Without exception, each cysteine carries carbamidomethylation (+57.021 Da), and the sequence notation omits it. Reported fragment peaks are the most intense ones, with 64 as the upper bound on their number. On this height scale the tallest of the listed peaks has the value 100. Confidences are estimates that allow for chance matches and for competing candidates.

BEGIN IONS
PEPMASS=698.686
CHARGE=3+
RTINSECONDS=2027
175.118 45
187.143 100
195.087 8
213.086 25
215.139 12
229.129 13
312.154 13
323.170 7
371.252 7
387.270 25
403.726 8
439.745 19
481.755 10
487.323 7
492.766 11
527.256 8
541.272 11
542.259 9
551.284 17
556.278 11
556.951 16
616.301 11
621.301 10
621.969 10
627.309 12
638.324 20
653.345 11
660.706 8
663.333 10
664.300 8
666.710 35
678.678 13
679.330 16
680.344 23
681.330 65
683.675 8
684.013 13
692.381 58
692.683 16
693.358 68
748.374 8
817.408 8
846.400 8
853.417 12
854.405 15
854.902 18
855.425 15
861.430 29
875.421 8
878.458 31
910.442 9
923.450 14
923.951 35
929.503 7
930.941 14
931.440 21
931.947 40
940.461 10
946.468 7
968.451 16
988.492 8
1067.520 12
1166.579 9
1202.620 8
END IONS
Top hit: TIPDRHW(diox)ATYYRDVLR
Estimated confidence: very low
Competing matches: nothing close
Neutral mass: 2093.036 Da
Peaks accounted for: 175.118 y(1), 187.143 a(2), 215.139 b(2), 387.270 y(3), 492.766 y(7) 2+, 627.309 y(14) 3+, 679.330 y(10)-NH3 2+, 692.683 parent-H2O 3+, 931.947 y(14)-NH3 2+, 940.461 y(14) 2+, 988.492 y(15)-NH3 2+

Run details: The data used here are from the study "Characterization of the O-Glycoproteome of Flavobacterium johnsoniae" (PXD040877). Organism(s): Flavobacterium johnsoniae UW101. The sample: strain: UW101; extract: SDS-PAGE gel bands, trypsin digest. The peptides result from digestion with trypsin. The instrument used was Orbitrap Fusion Lumos.